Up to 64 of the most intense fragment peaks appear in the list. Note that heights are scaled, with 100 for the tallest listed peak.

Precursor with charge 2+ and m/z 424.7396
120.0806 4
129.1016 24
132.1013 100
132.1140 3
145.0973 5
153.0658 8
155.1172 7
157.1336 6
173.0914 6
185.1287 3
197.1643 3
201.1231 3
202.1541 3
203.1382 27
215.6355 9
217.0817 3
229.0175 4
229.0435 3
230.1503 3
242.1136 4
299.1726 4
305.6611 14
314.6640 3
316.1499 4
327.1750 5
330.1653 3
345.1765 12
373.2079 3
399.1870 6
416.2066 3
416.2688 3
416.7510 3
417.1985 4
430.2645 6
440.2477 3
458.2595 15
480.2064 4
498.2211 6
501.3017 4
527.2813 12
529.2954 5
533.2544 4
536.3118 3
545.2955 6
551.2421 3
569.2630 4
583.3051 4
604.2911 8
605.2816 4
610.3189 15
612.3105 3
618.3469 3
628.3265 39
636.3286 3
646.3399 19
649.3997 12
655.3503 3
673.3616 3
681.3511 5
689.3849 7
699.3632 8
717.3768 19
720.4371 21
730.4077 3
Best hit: KTDISTAL, firm, 99%
Formula: C36H65N9O14; Calculated monoisotopic mass: 847.4651 Da; Error: -0.5 ppm; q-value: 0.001
What each peak is: 132.1013 (y1); 145.0973 (int TA-CO); 173.0914 (int TA); 185.1287 (y2-H2O); 201.1231 (int IS); 202.1541 (a2); 203.1382 (y2); 217.0817 (int TD); 230.1503 (b2); 314.6640 (b6-H2O++); 316.1499 (int DIS); 330.1653 (int TDI); 345.1765 (b3); 373.2079 (y4-H2O); 417.1985 (int TDIS); 430.2645 (a4); 440.2477 (b4-H2O); 458.2595 (b4); 527.2813 (b5-H2O); 545.2955 (b5); 618.3469 (a6); 628.3265 (b6-H2O); 646.3399 (b6); 689.3849 (a7); 699.3632 (b7-H2O); 717.3768 (b7)

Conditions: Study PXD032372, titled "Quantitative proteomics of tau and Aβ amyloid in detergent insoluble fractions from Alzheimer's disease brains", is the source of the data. Origin (species): Homo sapiens. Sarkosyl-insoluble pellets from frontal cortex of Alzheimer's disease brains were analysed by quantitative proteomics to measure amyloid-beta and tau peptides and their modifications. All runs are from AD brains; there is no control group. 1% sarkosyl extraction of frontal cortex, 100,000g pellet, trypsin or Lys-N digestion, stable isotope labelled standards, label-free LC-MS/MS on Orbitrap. Experimental condition: material: frontal cortex; clinical group: Alzheimer's disease. The peptides result from digestion with Lys-N. Acquisition: HCD on Orbitrap Eclipse.